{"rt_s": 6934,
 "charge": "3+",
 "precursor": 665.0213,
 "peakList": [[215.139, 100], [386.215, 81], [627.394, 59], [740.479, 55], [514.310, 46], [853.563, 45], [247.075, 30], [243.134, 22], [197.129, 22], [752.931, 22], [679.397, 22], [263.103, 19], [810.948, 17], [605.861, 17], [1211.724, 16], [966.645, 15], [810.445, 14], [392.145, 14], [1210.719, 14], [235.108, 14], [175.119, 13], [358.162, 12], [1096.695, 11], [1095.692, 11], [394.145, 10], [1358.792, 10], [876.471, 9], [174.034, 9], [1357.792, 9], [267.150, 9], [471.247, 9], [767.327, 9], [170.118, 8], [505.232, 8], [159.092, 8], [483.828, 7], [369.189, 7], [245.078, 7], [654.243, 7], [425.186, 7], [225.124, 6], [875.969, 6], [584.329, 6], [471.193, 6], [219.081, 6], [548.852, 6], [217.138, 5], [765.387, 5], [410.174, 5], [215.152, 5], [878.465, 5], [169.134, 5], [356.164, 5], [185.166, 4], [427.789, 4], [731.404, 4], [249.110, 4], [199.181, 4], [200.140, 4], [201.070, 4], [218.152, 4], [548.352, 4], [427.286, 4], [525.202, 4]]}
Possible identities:
- EIMDFFDELLLLKPGGR (0.99)
Elemental formula: C92H145N21O26S
Bonds covered: 13 of 16
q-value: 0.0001
Protein: ABC transporter domain-containing protein (CHLRE_12g540650v5, A0A2K3D6Y5)
Location: 1182-1198
Interpreted peaks: y1 = 175.12, y4 = 386.22, y5 = 514.31, y6 = 627.39, y7 = 740.48, y8 = 853.56, y8^2 = 427.29, y9 = 966.65, y9^2 = 483.83, y10 = 1095.69, y10^2 = 548.35, y11 = 1210.72, y11^2 = 605.86, y12 = 1357.79, y12^2 = 679.40, y13^2 = 752.93, y14^2 = 810.45, y15^2 = 875.97, b2 = 243.13, y4-17 = 369.19, b2-18 = 225.12, b3-18 = 356.16, b4-18 = 471.19, a2 = 215.14, MD-28 internal = 219.08, DF-28 internal = 235.11, DE internal = 245.08, MD internal = 247.08, DF internal = 263.10, DEL internal = 358.16, FDE internal = 392.15, MDF internal = 394.15, DFF internal = 410.17, DELL internal = 471.25, FDEL internal = 505.23, DFFD internal = 525.20, y14^2 isotope = 810.95, y15^2 isotope = 876.47, y10 isotope = 1096.70, y11 isotope = 1211.72, y12 isotope = 1358.79

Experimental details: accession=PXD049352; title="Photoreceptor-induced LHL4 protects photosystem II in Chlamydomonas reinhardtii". The biological source of the sample is Chlamydomonas reinhardtii. For digestion, trypsin was used. MS instrument: Orbitrap Exploris 480.